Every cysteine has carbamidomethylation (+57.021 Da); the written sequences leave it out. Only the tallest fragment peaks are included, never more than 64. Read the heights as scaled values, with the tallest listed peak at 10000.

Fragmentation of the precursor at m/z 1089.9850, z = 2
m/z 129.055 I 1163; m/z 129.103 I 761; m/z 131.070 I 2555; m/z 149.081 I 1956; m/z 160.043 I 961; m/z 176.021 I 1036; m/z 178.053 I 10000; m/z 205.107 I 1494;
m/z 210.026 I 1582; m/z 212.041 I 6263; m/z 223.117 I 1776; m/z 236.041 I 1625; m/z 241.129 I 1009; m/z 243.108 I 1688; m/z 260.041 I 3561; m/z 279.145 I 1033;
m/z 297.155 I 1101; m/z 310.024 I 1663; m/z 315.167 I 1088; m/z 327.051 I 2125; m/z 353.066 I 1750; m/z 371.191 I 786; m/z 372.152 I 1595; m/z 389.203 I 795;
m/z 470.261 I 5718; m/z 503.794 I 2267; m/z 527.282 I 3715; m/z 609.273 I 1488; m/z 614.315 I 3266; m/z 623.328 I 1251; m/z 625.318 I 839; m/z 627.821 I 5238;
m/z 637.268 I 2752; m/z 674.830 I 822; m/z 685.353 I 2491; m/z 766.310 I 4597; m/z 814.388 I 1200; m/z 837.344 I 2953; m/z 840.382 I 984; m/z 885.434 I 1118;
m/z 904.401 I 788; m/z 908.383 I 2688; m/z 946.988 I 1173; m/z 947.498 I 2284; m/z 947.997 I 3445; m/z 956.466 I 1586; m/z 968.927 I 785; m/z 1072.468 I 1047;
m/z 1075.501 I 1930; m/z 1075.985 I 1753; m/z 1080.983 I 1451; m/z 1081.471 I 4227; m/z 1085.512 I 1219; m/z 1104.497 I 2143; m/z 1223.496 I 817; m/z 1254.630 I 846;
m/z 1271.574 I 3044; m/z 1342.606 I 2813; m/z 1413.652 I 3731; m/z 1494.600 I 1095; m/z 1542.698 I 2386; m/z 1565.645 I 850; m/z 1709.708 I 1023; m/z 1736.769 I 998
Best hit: NQEAGHEAAGEEAAEASGPPEK
Estimated confidence: 99%
Modified residues: none
Mass error: +4.3 ppm
Intensity explained: 48%
Bonds covered: 16 of 21
Organism: Mus musculus
Measured neutral mass: 2177.955 Da
Matched peaks: y4 = 470.26 | y5 +G = 527.28 | y6 +S = 614.32 | y7 +A = 685.35 | y8 +E = 814.39 | y9 +A = 885.43 | y10 +A = 956.47 | y11 +E = 1085.51 | y13 +GE = 1271.57 | y14 +A = 1342.61 | y15 +A = 1413.65 | y16 +E = 1542.70 | y17^2 +H = 840.38 | y18 +G = 1736.77 | y19^2 +A = 904.40 | y20^2 +E = 968.93 | b2 +NQ = 243.11 | b3 +E = 372.15 | b6 +AGH = 637.27 | b7 +E = 766.31 | b8 +A = 837.34 | b9 +A = 908.38 | b12 +GEE = 1223.50 | b15 +AAE = 1494.60 | b16 +A = 1565.65 | b18 +SG = 1709.71 | y1-18 = 129.10 | a6 = 609.27 | precursor-18^2 = 1080.98 | precursor-17^2 = 1081.47

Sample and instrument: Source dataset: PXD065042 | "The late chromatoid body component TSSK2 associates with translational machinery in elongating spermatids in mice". Species of origin: Mus musculus. Conditions of this sample: strain: C57BL/6; material: testis lysate; treatment: anti-TSSK2 immunoprecipitation; extract: co-immunoprecipitation on Protein G beads. The sample was digested using trypsin. Measured on Q Exactive HF (HCD).